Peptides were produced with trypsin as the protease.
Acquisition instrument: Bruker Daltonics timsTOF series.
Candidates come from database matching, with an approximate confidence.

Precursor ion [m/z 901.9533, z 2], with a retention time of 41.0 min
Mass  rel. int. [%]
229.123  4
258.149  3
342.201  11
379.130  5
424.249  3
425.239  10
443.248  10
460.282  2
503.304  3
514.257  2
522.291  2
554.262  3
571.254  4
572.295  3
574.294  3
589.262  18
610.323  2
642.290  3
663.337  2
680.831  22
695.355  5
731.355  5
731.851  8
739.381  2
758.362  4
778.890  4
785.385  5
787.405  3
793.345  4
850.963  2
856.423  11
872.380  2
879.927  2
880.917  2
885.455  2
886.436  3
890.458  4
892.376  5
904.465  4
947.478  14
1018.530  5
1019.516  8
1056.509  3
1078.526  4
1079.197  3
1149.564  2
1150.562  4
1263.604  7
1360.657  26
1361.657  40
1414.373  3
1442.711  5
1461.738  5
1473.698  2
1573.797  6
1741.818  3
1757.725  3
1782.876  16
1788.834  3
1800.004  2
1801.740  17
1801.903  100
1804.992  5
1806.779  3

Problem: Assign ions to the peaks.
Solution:
460.28  y4
890.46  y8
947.48  y9
1018.53  y10
1149.56  y11
1263.60  y12
1360.66  y13
680.83  y13^2
731.36  y14^2
342.20  b3
443.25  b4
785.39  b7
856.42  b8
258.15  y2-H2O
778.89  y15-H2O^2
425.24  b4-H2O
522.29  b5-H2O
731.85  y14^2 M+1
1361.66  y13 M+1

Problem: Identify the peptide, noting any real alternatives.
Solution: VELTPNMAGPAFDALEK
Probability: 99%
Next best: nothing close

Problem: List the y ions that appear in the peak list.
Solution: y4, y8, y9, y10, y11, y12, y13 and y14.

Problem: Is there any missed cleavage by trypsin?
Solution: There are none.